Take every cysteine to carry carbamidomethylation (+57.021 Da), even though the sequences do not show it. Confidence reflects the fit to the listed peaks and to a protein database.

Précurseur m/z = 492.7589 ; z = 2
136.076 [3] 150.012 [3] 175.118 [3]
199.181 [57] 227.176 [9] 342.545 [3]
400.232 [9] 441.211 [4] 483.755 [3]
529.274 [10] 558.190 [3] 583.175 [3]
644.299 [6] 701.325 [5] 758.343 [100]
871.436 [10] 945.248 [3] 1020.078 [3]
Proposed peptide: IIGGDPKGNN
Confidence: high, 99%
Other candidates: n/a
Monoisotopic mass: 983.5036 Da | Mass error: -0.4 ppm | Explained intensity: 85% | Backbone bonds with an ion: 5 of 9 | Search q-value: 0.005 | Neutral mass: 983.503 Da | Peptide ends: one end was not made by the enzyme
Peak annotations: 758.343 = y8, 199.181 = a2, 871.436 = y9, 529.274 = y5, 227.176 = b2, 644.299 = y6, 701.325 = y7, 483.755 = p-H2O^2

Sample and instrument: Digested with trypsin. Fragmentation: HCD; instrument: Orbitrap Exploris 480.